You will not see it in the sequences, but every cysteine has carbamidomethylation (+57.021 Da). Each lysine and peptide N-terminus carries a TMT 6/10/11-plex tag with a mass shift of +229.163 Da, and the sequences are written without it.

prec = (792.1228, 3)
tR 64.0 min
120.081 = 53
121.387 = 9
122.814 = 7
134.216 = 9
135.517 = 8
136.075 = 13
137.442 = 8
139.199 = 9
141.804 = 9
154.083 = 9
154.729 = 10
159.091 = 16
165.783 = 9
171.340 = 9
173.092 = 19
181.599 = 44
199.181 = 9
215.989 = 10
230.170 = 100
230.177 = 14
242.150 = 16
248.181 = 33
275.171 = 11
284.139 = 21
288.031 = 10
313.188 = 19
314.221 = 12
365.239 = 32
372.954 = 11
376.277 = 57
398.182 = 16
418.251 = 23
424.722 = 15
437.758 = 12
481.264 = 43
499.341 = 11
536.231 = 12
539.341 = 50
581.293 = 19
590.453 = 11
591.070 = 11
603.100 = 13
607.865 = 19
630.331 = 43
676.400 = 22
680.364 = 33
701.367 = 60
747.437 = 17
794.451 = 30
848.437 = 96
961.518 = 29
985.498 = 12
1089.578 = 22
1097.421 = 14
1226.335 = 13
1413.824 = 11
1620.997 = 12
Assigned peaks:
F immonium 120.081
Y immonium 136.075
tag ion 230.170
int QLA 313.188
y1 376.277
b2 418.251
y2 539.341
b4 630.331
y3 676.400
b5 701.367
y4 747.437
b6 848.437
b7 961.518
b8 1089.578
Peptide call: TSPDAFIQLALQLAHYK
How sure: 99%
Other contenders: none found
PTMs: only the fixed ones | Chemical formula: C105[13C]8H178N24[15N]2O29 | Theoretical neutral mass: 2373.3462 Da | Precursor mass error: +0.2 ppm | Cleavages seen: 10 of 16 | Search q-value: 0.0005 | Source protein: Carnitine O-palmitoyltransferase 1, liver isoform (Cpt1a, P32198) | Location: 564-580

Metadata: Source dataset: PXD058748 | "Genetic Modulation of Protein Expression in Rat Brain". Material from Rattus norvegicus was analysed. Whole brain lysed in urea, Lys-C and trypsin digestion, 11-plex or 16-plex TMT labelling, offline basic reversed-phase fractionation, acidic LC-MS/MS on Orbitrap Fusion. Experimental condition: material: whole brain. The proteins were cleaved with trypsin. Acquisition: HCD on Orbitrap Fusion.